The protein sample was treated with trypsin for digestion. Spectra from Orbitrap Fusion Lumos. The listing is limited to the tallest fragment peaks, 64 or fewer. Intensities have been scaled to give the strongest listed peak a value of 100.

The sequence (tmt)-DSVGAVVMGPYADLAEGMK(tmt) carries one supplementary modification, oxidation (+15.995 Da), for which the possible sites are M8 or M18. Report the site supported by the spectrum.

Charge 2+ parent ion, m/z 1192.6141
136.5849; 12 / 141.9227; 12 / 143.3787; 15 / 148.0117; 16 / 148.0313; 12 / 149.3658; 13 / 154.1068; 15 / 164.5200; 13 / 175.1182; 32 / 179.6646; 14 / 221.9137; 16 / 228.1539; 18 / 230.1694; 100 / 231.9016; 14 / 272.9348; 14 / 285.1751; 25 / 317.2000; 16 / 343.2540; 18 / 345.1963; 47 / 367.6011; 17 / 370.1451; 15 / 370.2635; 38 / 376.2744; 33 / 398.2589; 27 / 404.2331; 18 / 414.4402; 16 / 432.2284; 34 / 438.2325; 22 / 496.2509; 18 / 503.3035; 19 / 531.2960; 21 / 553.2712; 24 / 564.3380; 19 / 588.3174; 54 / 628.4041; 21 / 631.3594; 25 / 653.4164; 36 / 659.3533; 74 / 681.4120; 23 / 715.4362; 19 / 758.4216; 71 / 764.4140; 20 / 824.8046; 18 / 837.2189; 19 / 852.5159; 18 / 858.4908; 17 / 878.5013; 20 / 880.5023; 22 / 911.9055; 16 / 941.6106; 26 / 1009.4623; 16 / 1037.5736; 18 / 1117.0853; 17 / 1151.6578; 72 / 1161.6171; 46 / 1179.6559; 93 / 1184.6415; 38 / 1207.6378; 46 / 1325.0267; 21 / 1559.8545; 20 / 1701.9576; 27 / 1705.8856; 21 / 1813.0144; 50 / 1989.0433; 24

Evidence: y3 at 564.3380 and y5 at 764.4140. Fits M8. Does not fit M18. Site assignment: M8 ((tmt)-DSVGAVVM(ox)GPYADLAEGMK(tmt)).

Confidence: 99%
Annotated peaks: 230.17 [tag ion] | 317.20 [a1] | 345.20 [b1] | 376.27 [y1] | 404.23 [a2] | 432.23 [b2] | 503.30 [a3] | 531.30 [b3] | 564.34 [y3] | 588.32 [b4] | 631.36 [a5] | 659.35 [b5] | 758.42 [b6] | 764.41 [y5]